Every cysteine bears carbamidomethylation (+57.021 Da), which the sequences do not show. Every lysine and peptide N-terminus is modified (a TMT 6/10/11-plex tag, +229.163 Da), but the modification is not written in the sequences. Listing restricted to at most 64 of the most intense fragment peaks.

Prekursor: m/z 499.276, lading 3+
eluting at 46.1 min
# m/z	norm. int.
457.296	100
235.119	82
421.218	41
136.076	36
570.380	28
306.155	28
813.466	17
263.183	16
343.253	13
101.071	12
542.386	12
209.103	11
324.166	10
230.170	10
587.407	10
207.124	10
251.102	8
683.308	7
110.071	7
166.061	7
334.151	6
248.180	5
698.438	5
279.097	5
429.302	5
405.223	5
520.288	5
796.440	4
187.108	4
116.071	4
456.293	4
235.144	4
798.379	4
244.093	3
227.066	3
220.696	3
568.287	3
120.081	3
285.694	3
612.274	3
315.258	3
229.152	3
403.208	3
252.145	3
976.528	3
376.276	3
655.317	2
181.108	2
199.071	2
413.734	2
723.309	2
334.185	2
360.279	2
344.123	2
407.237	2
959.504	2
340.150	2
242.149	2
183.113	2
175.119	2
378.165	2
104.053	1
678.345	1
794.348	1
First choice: LNLQDYVPHAP
Conf.: near certain, 99%
Calculated monoisotopic mass: 1494.8034 Da | Order not fixed by the main ion series: none
Fragment matches:
y1	116.071
y2	187.108
y3	324.166
y4	421.218
y5	520.288
y7	798.379
b1	343.253
b2	457.296
b3	570.380
b4	698.438
b5	813.466
b6	976.528
y3-H2O	306.155
y4-H2O	403.208
b5-NH3	796.440
b6-NH3	959.504
a1	315.258
a2	429.302
a3	542.386
int HA-CO	181.108
int PH-CO	207.124
int HA	209.103
int PH	235.119
int LQ	242.149
int QD	244.093
int DY-CO	251.102
int DY	279.097
int VPH	334.185
int DYV	378.165
int VPHA	405.223
immonium Q	101.071
immonium H	110.071
immonium Y	136.076
cleaved tag	230.170

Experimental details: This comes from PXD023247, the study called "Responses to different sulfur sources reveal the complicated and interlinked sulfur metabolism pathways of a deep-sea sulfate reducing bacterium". The sample was taken from Oceanidesulfovibrio marinus. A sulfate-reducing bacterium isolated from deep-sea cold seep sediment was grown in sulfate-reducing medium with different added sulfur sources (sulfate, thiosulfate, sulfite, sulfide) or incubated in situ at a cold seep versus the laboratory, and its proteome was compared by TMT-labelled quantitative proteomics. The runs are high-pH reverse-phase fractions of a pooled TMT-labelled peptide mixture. Sample conditions: run type: fraction series; strain: CS1; material: cells. Protein digestion was performed with trypsin. Acquisition details: instrument Q Exactive Plus, fragmentation HCD.